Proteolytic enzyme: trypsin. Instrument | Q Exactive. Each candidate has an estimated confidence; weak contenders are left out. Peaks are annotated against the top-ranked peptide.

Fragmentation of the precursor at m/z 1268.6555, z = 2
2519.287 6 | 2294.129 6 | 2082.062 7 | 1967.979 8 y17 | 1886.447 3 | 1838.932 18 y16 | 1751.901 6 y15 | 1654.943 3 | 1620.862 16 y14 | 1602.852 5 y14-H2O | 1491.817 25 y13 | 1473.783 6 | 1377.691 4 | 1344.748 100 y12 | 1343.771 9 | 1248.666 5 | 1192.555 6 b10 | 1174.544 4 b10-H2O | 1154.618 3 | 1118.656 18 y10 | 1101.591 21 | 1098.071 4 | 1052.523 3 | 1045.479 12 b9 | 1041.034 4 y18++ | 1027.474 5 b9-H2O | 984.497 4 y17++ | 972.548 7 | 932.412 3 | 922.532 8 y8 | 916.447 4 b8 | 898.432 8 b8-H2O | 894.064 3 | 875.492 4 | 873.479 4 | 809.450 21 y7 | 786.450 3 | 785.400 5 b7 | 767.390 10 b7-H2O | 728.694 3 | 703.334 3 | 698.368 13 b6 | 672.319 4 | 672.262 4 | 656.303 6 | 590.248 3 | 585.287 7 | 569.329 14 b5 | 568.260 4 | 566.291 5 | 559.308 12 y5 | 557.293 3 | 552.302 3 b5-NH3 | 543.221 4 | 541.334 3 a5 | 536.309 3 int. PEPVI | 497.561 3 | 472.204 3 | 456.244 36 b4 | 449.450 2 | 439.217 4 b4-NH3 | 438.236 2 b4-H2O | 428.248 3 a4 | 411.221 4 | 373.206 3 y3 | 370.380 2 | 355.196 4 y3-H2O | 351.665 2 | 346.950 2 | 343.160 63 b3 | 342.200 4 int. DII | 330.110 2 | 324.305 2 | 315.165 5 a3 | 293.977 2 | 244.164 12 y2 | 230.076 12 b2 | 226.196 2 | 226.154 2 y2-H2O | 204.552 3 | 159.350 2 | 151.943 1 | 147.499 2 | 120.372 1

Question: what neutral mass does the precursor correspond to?
2535.296 Da, i.e. (m/z − 1.00728) × 2.

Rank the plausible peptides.
NDIILESMEFPEPVIHLSVEPK
Reliability: firm